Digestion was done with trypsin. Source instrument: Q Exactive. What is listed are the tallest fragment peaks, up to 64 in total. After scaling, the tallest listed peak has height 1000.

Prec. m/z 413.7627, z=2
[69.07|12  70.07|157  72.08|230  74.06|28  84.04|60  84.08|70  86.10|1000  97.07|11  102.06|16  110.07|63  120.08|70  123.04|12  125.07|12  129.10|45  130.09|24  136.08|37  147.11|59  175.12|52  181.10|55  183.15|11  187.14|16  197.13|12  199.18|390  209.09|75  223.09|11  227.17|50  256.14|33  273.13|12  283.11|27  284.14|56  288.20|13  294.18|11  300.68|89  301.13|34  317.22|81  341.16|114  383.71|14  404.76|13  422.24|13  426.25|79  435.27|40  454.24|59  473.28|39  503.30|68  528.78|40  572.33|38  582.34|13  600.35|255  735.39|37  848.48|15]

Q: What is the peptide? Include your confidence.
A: LIPWGIK - probable

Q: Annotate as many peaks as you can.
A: Imm-P = 70.07, Imm-K-NH3 = 84.08, Imm-L/I = 86.10, y1-H2O = 129.10, y1-NH3 = 130.09, y1 = 147.11, a2 = 199.18, b2 = 227.17, internal PW-CO = 256.14, internal PW = 284.14, y5^2 = 300.68, y3 = 317.22, internal PWG = 341.16, precursor-H2O^2 = 404.76, internal IPWG = 454.24, y4 = 503.30, y5 = 600.35

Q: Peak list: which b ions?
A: b2.

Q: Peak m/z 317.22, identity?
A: The ion observed at m/z 317.22 is y3. It represents the last 3 residues (GIK), charge 1+.